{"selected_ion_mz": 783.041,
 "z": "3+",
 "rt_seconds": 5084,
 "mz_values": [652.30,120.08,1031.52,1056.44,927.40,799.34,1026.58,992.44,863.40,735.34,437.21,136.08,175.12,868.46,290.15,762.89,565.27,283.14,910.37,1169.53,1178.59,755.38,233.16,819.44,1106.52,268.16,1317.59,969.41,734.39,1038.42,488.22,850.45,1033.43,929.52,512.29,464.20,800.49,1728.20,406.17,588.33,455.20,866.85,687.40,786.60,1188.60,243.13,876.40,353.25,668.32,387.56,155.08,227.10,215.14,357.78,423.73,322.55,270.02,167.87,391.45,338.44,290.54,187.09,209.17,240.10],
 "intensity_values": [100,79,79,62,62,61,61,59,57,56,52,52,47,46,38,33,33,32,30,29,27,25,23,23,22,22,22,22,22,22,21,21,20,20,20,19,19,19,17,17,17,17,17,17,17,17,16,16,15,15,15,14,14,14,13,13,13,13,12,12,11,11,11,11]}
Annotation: 120.08 (imm F), 136.08 (imm Y), 155.08 (b2), 175.12 (y1), 215.14 (internal-LE-CO), 243.13 (internal-LE), 268.16 (b3), 283.14 (y4^2), 290.15 (y2), 437.21 (y3), 455.20 (y7-H2O^2), 464.20 (y7^2), 488.22 (internal-LMQD), 512.29 (b5), 565.27 (y4), 652.30 (y5), 735.34 (y6-CH4SO), 755.38 (b7), 799.34 (y6), 850.45 (b8-H2O), 863.40 (y7-CH4SO), 868.46 (b8), 910.37 (y7-NH3), 927.40 (y7), 992.44 (y8-CH4SO), 1031.52 (b9), 1038.42 (y8-H2O), 1056.44 (y8), 1169.53 (y9), 1178.59 (b10)
Potential peptides: {"GPLLMQDIYFLEQM(ox)SQFDR": "99%"}
Modifications: oxidation on M14; Chemical formula: C105H159N25O32S2; Calculated mass: 2346.1024 Da; Explained intensity: 66%; Backbone bonds with an ion: 15 of 18; Observed mass: 2346.101 Da; Residues whose order the peaks leave open: G1-P2, L4-M5, Q6-D7

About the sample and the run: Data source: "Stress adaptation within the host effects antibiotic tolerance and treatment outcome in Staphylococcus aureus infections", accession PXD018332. The sample was obtained from Staphylococcus aureus. Experimental condition: extract: insoluble protein fraction, trypsin digest. The digestion used trypsin. The mass spectrometer was Q Exactive.